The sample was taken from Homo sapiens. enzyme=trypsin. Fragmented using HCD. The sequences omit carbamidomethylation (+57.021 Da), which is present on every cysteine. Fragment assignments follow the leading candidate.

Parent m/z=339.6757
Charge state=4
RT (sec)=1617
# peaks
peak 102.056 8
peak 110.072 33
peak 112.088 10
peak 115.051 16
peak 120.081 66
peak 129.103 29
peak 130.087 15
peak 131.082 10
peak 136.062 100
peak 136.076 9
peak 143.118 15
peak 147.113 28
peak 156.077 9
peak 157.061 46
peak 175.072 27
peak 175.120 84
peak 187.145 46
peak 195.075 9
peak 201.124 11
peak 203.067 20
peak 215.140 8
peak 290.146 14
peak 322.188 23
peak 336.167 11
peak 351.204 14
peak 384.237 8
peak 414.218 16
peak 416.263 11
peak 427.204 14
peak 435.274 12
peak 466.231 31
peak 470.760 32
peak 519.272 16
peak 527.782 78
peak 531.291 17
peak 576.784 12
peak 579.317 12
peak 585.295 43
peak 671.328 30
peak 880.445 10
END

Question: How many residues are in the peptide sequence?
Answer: Residues: 11.

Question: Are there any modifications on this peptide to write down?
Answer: No, none.

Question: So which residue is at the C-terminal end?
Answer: Arginine, symbol R.

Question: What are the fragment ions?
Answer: {"175.120": "y1", "290.146": "y2", "427.204": "y3", "671.328": "y5", "336.167": "y5 2+", "414.218": "y6 2+", "470.760": "y7 2+", "527.782": "y8 2+", "585.295": "y9 2+", "519.272": "y8-NH3 2+", "576.784": "y9-NH3 2+", "175.072": "internal SD-CO", "203.067": "internal SD", "384.237": "internal NLR", "110.072": "imm(H)", "112.088": "imm(R-NH3)", "120.081": "imm(F)"}

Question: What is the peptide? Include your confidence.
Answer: VSDNLRPFHDR, 99%

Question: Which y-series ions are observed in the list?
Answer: y1, y2, y3, y5, y6, y7, y8 and y9.

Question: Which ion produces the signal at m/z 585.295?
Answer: The ion observed at m/z 585.295 is y9 2+. It represents the last 9 residues (DNLRPFHDR), charge 2+.